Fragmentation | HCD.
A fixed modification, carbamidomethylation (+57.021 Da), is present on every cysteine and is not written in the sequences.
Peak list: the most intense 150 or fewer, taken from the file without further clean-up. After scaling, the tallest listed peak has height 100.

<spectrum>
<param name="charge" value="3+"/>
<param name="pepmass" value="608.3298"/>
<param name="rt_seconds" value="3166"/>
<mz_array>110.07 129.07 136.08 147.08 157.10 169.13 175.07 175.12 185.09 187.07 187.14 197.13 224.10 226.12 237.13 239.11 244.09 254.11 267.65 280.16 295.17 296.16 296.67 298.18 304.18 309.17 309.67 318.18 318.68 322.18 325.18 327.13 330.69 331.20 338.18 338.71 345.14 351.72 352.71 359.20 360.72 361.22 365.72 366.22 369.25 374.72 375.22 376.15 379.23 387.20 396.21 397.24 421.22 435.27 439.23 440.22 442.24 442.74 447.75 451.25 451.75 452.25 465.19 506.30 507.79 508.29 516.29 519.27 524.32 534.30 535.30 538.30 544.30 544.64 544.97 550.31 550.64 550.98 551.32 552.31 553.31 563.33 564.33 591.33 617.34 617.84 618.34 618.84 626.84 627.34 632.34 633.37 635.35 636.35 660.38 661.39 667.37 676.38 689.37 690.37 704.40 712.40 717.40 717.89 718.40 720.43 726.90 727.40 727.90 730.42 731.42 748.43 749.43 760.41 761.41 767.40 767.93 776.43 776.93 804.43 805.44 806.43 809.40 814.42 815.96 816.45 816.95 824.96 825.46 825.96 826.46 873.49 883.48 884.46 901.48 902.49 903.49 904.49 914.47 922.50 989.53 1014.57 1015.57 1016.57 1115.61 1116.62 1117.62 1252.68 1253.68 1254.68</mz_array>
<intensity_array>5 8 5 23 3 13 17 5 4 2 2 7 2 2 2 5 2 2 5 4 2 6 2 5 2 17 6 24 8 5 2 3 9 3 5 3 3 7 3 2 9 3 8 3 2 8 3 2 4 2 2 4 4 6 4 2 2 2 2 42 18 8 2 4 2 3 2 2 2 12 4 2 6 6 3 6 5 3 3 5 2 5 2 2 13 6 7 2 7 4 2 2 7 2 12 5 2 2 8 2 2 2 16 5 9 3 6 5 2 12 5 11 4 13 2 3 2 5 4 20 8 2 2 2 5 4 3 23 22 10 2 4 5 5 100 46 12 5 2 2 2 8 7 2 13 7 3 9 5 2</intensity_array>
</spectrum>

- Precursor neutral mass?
  1821.968 Da = 3 × (m/z − 1.00728).

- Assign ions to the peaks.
  y1 175.12, y2 322.18, y3 435.27, y4 563.33, y5 660.38, y5²⁺ 330.69, y6 717.40, y6²⁺ 359.20, y7 804.43, y8 901.48, y8²⁺ 451.25, y9 1014.57, y9²⁺ 507.79, y10 1115.61, y11 1252.68, y11²⁺ 626.84, y12²⁺ 676.38, y13²⁺ 726.90, y14²⁺ 776.43, y15²⁺ 824.96, y15³⁺ 550.31, b2 175.07, b8 809.40, b9 922.50, y8-H2O 883.48, y8-NH3 884.46, y8-H2O²⁺ 442.24, y12-H2O²⁺ 667.37, y14-NH3²⁺ 767.93, y15-H2O²⁺ 815.96, b3-H2O 254.11, b8-H2O²⁺ 396.21, a2 147.08, int(SP-CO) 157.10, int(PV-CO) 169.13, int(SP) 185.09, int(PV) 197.13, int(PQ) 226.12, int(VH) 237.13, int(HT) 239.11, int(PVT-H2O) 280.16, int(PVT) 298.18, int(TVH) 338.18, int(PVTV) 397.24, int(TVHT) 439.23, int(PVTVH) 534.30, int(PVTVHT) 635.35, H immonium 110.07, y5²⁺ M+1 331.20, y8²⁺ M+1 451.75, y8²⁺ M+2 452.25, int(PVTVH) M+1 535.30, y15³⁺ M+1 550.64, y15³⁺ M+2 550.98, y4 M+1 564.33, int(PVTVHT) M+1 636.35, y5 M+1 661.39, y6 M+1 718.40, y13²⁺ M+1 727.40, y13²⁺ M+2 727.90, y14²⁺ M+1 776.93, y7 M+1 805.44, y15-H2O²⁺ M+1 816.45, y15-H2O²⁺ M+2 816.95, y15²⁺ M+1 825.46, y15²⁺ M+2 825.96, y15²⁺ M+3 826.46, y8 M+1 902.49, y8 M+2 903.49, y8 M+3 904.49, y9 M+1 1015.57, y9 M+2 1016.57, y10 M+1 1116.62, y10 M+2 1117.62, y11 M+1 1253.68, y11 M+2 1254.68

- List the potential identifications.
  SSPVTVHTLPSGPQLFR, very strong, 99%